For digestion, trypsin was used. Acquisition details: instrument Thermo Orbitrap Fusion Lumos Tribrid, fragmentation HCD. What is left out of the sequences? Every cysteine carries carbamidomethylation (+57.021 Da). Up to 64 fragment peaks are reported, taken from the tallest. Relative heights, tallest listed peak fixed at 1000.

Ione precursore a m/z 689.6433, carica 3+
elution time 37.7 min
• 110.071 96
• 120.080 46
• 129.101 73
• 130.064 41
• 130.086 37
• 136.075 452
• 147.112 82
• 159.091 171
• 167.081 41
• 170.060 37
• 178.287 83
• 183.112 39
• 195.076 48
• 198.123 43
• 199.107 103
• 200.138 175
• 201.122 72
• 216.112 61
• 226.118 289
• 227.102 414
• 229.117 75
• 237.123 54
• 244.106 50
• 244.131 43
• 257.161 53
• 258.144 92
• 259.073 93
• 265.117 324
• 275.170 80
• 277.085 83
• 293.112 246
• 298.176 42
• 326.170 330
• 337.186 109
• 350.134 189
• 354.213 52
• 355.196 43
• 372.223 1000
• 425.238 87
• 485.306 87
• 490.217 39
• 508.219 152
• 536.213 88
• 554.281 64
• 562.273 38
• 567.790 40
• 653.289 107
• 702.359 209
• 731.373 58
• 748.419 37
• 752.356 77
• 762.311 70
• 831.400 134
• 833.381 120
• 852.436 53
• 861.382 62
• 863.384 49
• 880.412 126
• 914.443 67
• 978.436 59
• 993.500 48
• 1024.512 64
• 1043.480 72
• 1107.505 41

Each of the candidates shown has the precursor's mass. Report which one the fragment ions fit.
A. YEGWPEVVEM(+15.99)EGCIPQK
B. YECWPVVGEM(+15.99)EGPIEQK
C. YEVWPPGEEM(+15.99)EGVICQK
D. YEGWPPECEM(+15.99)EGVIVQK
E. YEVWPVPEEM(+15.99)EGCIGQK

Candidate A: YEGWPEVVEM(+15.99)EGCIPQK. Number of matched b and y ions: 12 for A, 3 for B, 3 for C, 5 for D and 3 for E.

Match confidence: almost certain, 99%
Peak annotations: 129.101 -> y1-H2O, 130.086 -> y1-NH3, 136.075 -> Imm-Y, 147.112 -> y1, 159.091 -> Imm-W, 198.123 -> int PQ-CO, 199.107 -> int PE-CO, 201.122 -> int EV-CO, 216.112 -> int GW-CO, 226.118 -> int PQ, 227.102 -> int PE, 229.117 -> int EV, 244.106 -> int GW, 257.161 -> y2-H2O, 258.144 -> y2-NH3, 259.073 -> int EM(+15.99)-H2O, 265.117 -> a2, 275.170 -> y2, 277.085 -> int EM(+15.99), 293.112 -> b2, 326.170 -> int PEV, 350.134 -> b3, 354.213 -> y3-H2O, 355.196 -> y3-NH3, 372.223 -> y3, 425.238 -> int PEVV, 485.306 -> y4, 508.219 -> a4, 536.213 -> b4, 554.281 -> int PEVVE, 702.359 -> y6, 762.311 -> b6, 831.400 -> y7, 833.381 -> a7, 861.382 -> b7, 914.443 -> y8-CH4SO, 978.436 -> y8, 1043.480 -> y9-CH4SO